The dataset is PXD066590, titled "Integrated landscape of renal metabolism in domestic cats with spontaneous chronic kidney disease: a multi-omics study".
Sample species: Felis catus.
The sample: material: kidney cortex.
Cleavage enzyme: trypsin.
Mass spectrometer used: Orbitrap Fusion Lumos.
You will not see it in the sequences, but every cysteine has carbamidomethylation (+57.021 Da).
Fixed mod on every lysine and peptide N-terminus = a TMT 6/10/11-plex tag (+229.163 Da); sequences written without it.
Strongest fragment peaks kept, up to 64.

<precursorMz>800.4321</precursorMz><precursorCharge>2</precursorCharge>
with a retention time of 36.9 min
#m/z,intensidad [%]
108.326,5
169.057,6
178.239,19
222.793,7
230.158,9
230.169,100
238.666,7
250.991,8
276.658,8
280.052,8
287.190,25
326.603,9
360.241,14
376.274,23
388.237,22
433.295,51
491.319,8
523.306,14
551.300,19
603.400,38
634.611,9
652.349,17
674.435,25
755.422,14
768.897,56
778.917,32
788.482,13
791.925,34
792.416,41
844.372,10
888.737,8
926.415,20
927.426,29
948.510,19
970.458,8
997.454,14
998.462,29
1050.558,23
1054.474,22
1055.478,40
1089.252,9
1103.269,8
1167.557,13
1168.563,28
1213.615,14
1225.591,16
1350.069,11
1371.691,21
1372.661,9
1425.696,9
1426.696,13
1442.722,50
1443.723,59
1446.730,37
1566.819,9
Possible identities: {"GTYTCNAGIGK": "very high"}
PTMs: only the fixed ones | Molecular formula: C63[13C]8H116N16[15N]2O21S | Error: +0.3 ppm | Explained intensity: 38% | Bond coverage: 10 of 10 | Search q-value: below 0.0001 | Precursor neutral mass: 1598.850 Da
Explained peaks: 376.274 -> y1, 433.295 -> y2, 603.400 -> y4, 674.435 -> y5, 788.482 -> y6, 948.510 -> y7, 287.190 -> b1, 388.237 -> b2, 551.300 -> b3, 652.349 -> b4, 926.415 -> b6, 997.454 -> b7, 1054.474 -> b8, 1167.557 -> b9, 360.241 -> a2, 523.306 -> a3, 230.169 -> whole tag